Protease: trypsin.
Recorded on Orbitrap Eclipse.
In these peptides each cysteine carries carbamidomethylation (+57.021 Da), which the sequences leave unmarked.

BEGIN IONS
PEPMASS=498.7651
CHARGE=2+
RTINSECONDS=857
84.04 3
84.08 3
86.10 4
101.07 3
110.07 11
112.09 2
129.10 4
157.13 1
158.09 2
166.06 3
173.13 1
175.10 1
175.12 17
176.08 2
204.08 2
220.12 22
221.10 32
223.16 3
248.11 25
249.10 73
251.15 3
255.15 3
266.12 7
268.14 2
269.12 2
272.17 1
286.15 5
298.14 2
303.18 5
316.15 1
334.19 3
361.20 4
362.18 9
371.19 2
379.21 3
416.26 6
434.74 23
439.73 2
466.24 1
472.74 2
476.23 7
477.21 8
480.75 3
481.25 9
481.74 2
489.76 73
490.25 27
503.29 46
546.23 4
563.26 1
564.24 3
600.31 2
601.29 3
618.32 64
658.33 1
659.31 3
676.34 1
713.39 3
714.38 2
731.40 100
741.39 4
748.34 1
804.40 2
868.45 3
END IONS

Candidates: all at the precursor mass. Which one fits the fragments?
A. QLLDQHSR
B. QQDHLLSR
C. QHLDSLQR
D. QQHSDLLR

Selected: C, QHLDSLQR.

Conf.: 99%
Peak labels: 175.12 y1 +R, 303.18 y2 +Q, 416.26 y3 +L, 503.29 y4 +S, 618.32 y5 +D, 731.40 y6 +L, 434.74 y7++ +H, 266.12 b2 +QH, 379.21 b3 +L, 158.09 y1-NH3, 286.15 y2-NH3, 600.31 y5-H2O, 601.29 y5-NH3, 713.39 y6-H2O, 714.38 y6-NH3, 248.11 b2-H2O, 249.10 b2-NH3, 361.20 b3-H2O, 362.18 b3-NH3, 476.23 b4-H2O, 477.21 b4-NH3, 563.26 b5-H2O, 564.24 b5-NH3, 676.34 b6-H2O, 804.40 b7-H2O, 101.07 a1, 489.76 p-H2O++, 490.25 p-NH3++, 223.16 internal HL-CO, 251.15 internal HL, 298.14 internal LDS-H2O, 316.15 internal LDS, 84.04 imm Q-NH3, 86.10 imm L/I, 110.07 imm H, 112.09 imm R-NH3